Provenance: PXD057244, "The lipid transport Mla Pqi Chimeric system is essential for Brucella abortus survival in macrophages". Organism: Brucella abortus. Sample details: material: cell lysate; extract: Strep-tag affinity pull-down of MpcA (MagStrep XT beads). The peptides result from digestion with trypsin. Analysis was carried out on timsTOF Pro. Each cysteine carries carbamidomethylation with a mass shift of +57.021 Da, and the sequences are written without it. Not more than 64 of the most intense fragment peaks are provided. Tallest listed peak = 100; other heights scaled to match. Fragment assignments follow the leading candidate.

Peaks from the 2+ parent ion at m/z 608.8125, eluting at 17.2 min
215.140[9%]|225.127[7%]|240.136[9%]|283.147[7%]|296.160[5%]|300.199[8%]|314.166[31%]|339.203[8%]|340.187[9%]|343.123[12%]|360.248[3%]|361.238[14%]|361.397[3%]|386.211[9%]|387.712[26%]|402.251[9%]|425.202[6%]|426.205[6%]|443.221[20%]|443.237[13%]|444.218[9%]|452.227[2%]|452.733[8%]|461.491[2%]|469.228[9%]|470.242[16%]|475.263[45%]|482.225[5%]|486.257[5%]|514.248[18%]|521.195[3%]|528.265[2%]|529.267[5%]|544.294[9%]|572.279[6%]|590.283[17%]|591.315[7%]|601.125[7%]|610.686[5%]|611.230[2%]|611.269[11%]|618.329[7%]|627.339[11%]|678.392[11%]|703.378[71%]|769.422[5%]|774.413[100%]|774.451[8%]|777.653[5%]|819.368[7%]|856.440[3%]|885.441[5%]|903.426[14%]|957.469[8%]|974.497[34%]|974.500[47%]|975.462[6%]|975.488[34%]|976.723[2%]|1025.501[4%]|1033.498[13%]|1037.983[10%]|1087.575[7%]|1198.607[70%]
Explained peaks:
  475.263 y4
  590.283 y5 +D
  703.378 y6 +L
  774.413 y7 +A
  387.712 y7^2
  452.227 y8^2 +E
  974.497 y9 +A
  1087.575 y10 +L
  544.294 y10^2
  314.166 b3 +ELA
  443.221 b4 +E
  514.248 b5 +A
  627.339 b6 +L
  572.279 y5-18
  885.441 y8-18
  957.469 y9-17
  225.127 b2-18
  296.160 b3-18
  425.202 b4-18
  215.140 a2
  486.257 a5
Top candidate: ELAEALDDKGR
Conf.: 99%
Precursor error: +0.8 ppm | Source protein: Glutamate--tRNA ligase 2 (gltX2, Q57CZ2) | Protein positions: 338-348 | Organism: Brucella abortus | Observed mass: 1215.610 Da | Stretches of unproven order: D8-R11